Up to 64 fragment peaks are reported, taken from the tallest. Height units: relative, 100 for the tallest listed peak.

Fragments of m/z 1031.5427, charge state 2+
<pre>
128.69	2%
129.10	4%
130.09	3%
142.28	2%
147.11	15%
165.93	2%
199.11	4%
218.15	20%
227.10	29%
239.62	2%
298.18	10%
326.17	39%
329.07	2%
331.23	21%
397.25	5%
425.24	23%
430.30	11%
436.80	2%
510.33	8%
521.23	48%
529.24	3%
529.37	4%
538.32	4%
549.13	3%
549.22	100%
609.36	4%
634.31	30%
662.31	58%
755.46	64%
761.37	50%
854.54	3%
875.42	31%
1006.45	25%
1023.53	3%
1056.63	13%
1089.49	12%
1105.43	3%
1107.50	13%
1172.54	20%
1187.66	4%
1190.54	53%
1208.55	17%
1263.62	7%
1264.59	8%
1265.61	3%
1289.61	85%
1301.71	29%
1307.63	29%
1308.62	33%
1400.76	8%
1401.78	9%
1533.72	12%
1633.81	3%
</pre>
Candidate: [Gln->pyro-Glu]-QWGGHLVNMTTVPEVVLAK (99%)
Modified residues: cyclisation to pyroglutamate on the N-terminus | Molecular formula: C94H148N24O26S | Calculated monoisotopic mass: 2061.0717 Da | Mass error: -0.4 ppm | Bond coverage: 13 of 18 | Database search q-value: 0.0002 | Observed mass: 2061.071 Da | Order taken from the database: Q1-H5, P13-E14
Interpreted peaks: 129.10 (y1-18), 130.09 (y1-17), 147.11 (y1), 199.11 (int. PE-28), 218.15 (y2), 227.10 (int. PE), 298.18 (int. TVP), 326.17 (int. VPE), 331.23 (y3), 425.24 (int. VPEV), 430.30 (y4), 521.23 (a5), 529.37 (y5), 538.32 (int. PEVVL), 549.22 (b5), 609.36 (int. PEVVLA), 634.31 (a6), 662.31 (b6), 755.46 (y7), 761.37 (b7), 854.54 (y8), 875.42 (b8), 1006.45 (b9), 1056.63 (y10), 1089.49 (b10-18), 1107.50 (b10), 1187.66 (y11), 1190.54 (b11-18), 1208.55 (b11), 1289.61 (b12-18), 1301.71 (y12), 1307.63 (b12), 1533.72 (b14)

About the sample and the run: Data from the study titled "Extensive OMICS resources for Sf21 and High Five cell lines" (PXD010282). The study covers Spodoptera frugiperda and Trichoplusia ni. Recorded for this sample: strain: High Five; material: cells; extract: tryptic peptides, high pH reversed-phase prefractionated; method: MaxQuant Andromeda peak list, HCD FTMS. The digestion used trypsin. These are deconvoluted peaks, so an ion of higher charge, the precursor included, can appear at its 1+ m/z.